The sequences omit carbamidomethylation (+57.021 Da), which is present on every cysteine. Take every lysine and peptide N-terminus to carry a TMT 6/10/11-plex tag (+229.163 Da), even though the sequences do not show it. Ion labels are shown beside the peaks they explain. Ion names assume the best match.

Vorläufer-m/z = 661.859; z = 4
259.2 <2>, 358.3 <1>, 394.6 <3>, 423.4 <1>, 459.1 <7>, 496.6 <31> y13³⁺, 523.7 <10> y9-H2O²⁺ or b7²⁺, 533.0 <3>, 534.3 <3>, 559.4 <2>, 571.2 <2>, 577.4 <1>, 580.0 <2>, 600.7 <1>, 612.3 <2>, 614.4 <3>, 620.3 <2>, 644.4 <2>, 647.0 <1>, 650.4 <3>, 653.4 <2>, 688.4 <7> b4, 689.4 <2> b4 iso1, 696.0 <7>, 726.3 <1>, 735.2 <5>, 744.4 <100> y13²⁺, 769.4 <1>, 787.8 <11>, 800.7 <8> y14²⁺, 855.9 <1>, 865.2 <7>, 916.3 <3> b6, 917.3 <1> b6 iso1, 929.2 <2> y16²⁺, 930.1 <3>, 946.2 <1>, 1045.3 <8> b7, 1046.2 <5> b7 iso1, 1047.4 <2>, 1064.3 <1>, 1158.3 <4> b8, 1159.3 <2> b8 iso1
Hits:
* TEVEVEELPPIDHGIPITDRR (0.90)
Formula: C113[13C]4H191N30[15N]O38
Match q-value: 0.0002
Protein match: Protein IMPACT (IMPACT, Q9P2X3)
Residues: 163-183
Protein's organism: Homo sapiens

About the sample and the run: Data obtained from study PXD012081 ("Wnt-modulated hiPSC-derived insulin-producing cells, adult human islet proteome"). Source species: Homo sapiens. The sample: run type: fraction series; material: hiPSC-derived pancreatic endocrine cells and adult pancreatic islets (mixed in TMT pool); extract: basic pH reversed-phase peptide fraction. enzyme=trypsin. These are CID spectra acquired on Orbitrap Fusion. Expect fragment mass errors of up to 0.5 m/z.